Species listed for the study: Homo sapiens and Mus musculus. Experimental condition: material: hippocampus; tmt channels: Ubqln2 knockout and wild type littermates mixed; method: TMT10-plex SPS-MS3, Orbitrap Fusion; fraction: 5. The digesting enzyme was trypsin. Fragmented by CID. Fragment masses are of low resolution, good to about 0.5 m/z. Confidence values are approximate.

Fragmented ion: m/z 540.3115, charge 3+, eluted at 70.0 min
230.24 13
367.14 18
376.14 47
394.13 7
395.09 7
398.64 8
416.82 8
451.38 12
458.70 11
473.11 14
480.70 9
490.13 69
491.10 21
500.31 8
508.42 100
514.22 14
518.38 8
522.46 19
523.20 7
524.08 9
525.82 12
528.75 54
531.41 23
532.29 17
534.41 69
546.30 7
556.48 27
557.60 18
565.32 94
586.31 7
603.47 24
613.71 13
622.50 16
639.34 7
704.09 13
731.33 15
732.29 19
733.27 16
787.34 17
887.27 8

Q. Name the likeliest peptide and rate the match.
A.
#1 (tmt)-ASASLQNDLNK(tmt) (high)

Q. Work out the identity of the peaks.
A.
508.42,b8++
565.32,b9++
534.41,p-H2O+++
490.13,y2+
376.14,y1+
556.48,b9-H2O++
603.47,y3+
491.10,y2+ 13C
787.34,b6+
622.50,b10++
473.11,y2-NH3+
451.38,b7++
480.70,y6++
416.82,y5++
586.31,y3-NH3+
394.13,b6++
546.30,b4+

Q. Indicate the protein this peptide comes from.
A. Abscission/NoCut checkpoint regulator (Zfyve19, Q9DAZ9, Mus musculus), residues 199 to 209.